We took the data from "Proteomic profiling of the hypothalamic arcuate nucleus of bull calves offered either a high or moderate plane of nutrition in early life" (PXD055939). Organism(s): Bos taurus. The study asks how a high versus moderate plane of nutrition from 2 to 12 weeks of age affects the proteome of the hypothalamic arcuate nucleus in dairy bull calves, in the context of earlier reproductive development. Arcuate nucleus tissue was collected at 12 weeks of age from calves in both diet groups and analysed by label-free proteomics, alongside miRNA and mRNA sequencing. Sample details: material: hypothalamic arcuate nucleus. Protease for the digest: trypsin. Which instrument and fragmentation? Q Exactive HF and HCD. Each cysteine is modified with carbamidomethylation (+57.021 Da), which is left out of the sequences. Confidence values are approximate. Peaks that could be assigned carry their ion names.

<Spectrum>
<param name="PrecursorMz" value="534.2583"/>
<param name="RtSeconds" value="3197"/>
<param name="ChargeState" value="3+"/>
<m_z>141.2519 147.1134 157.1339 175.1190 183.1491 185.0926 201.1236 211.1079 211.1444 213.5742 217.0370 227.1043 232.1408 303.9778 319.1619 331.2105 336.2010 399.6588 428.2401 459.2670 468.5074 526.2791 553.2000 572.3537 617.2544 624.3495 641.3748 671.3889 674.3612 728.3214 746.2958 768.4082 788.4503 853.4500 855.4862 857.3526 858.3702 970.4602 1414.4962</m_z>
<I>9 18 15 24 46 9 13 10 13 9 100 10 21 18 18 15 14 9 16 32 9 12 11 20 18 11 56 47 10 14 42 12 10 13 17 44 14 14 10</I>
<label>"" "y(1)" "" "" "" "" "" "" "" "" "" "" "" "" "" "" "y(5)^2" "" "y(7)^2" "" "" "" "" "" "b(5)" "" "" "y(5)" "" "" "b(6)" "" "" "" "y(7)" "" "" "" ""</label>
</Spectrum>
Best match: DERSEEPSPQWLK (fairly high, 90%)
Cleavages seen: 4 of 12; Source protein: KIAA1671 (KIAA1671, E1BC55); Location: 1773-1785; Protein's organism: Bos taurus